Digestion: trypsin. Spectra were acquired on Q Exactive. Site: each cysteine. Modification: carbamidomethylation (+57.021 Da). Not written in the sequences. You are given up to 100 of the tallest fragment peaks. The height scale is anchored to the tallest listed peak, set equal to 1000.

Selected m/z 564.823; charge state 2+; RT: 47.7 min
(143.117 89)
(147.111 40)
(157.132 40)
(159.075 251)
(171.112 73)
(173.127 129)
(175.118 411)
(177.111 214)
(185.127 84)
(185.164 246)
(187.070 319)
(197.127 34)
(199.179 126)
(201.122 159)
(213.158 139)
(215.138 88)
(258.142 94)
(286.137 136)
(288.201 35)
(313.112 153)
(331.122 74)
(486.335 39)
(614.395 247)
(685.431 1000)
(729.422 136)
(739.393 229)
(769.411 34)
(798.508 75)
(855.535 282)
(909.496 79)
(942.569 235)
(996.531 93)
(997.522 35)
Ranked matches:
1) DASGIAQVVIR 0.99
Modified residues: none
Molecular formula: C48H85N15O16
Calculated monoisotopic mass: 1127.6299 Da
Explained intensity: 72%
Bonds covered: 8 of 10
Measured neutral mass: 1127.631 Da
Peaks accounted for: 175.118 (y_1), 288.201 (y_2), 486.335 (y_4), 614.395 (y_5), 685.431 (y_6), 798.508 (y_7), 855.535 (y_8), 942.569 (y_9), 187.070 (b_2), 331.122 (b_4), 313.112 (b_4-H2O), 159.075 (a_2), 143.117 (int(GI-CO)), 157.132 (int(IA-CO)), 171.112 (int(GI)), 185.127 (int(IA)), 185.164 (int(VI-CO)), 213.158 (int(VI)), 258.142 (int(SGI))